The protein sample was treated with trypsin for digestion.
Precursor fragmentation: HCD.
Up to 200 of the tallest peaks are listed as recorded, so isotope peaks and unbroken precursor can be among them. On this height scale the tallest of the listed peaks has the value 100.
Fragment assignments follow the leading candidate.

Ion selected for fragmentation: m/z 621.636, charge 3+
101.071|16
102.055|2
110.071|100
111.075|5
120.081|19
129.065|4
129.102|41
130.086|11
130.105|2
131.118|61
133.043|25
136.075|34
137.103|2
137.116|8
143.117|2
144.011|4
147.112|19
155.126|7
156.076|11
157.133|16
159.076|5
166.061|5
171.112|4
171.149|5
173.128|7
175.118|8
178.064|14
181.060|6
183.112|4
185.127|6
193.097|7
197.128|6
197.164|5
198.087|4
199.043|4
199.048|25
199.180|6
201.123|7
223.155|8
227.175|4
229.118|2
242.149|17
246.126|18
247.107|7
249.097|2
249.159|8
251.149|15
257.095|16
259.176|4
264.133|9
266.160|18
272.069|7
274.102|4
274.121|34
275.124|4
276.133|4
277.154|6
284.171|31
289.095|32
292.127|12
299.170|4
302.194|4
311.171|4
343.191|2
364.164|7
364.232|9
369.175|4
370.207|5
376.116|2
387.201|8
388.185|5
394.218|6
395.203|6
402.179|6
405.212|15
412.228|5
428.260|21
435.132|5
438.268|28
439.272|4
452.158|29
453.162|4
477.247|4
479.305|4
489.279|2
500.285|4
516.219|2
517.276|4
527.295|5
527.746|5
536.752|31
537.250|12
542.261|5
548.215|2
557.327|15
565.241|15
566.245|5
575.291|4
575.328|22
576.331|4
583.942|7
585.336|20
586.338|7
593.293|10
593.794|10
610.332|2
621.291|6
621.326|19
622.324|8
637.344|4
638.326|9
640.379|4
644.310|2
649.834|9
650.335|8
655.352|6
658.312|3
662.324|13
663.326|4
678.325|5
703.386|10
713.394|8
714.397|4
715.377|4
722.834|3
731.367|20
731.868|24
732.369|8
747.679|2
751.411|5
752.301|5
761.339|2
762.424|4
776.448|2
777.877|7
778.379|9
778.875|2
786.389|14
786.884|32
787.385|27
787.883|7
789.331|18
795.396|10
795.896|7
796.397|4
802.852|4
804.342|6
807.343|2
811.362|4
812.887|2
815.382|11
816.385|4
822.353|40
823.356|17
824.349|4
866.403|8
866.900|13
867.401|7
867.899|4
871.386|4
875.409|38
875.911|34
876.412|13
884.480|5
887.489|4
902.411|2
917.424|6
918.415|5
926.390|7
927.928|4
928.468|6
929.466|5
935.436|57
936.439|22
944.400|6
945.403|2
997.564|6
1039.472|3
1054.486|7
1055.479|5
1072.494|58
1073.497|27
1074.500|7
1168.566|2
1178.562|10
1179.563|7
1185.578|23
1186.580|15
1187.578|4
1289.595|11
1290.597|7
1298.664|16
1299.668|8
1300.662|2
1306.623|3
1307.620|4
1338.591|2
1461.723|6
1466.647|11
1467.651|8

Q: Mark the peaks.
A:
147.112 y_1 +K
284.171 y_2 +H
412.228 y_3 +Q
575.291 y_4 +Y
662.324 y_5 +S
822.353 y_6 +C[+57.0215]
935.436 y_7 +L
1072.494 y_8 +H
536.752 y_8 2+
1185.578 y_9 +L
593.293 y_9 2+
1298.664 y_10 +L
649.834 y_10 2+
1461.723 y_11 +Y
731.367 y_11 2+
795.396 y_12 2+ +Q
875.409 y_13 2+ +C[+57.0215]
583.942 y_13 3+
274.121 b_2 +IC[+57.0215]
402.179 b_3 +Q
565.241 b_4 +Y
678.325 b_5 +L
928.468 b_7 +LH
129.102 y_1-H2O
130.086 y_1-NH3
266.160 y_2-H2O
394.218 y_3-H2O
395.203 y_3-NH3
644.310 y_5-H2O
804.342 y_6-H2O
917.424 y_7-H2O
918.415 y_7-NH3
1054.486 y_8-H2O
527.746 y_8-H2O 2+
786.389 y_12-H2O 2+
786.884 y_12-NH3 2+
866.403 y_13-H2O 2+
866.900 y_13-NH3 2+
548.215 b_4-NH3
246.126 a_2
537.250 a_4
650.335 a_5
199.180 internal LL-CO
223.155 internal LH-CO
227.175 internal LL
249.159 internal YL-CO
251.149 internal LH
264.133 internal QY-CO
277.154 internal YL
289.095 internal C[+57.0215]Q
292.127 internal QY
364.232 internal LLH
405.212 internal QYL
452.158 internal C[+57.0215]QY
516.219 internal SYQH
527.295 internal YLLH
101.071 imm. Q
110.071 imm. H
133.043 imm. C(cam)
136.075 imm. Y
111.075 imm. H 13C
130.105 y_1-H2O 13C
275.124 b_2 13C
453.162 internal C[+57.0215]QY 13C
566.245 b_4 13C
593.794 y_9 2+ 13C
663.326 y_5 13C
731.868 y_11 2+ 13C
732.369 y_11 2+ 13C2
787.385 y_12-NH3 2+ 13C
787.883 y_12-NH3 2+ 13C2
795.896 y_12 2+ 13C
796.397 y_12 2+ 13C2
823.356 y_6 13C
867.401 y_13-NH3 2+ 13C
867.899 y_13-NH3 2+ 13C2
875.911 y_13 2+ 13C
876.412 y_13 2+ 13C2
929.466 b_7 13C
936.439 y_7 13C
1073.497 y_8 13C
1074.500 y_8 13C2
1186.580 y_9 13C
1187.578 y_9 13C2
1299.668 y_10 13C
1300.662 y_10 13C2

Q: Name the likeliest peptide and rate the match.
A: IC[+57.0215]QYLLHLC[+57.0215]SYQHK
Probability: 0.99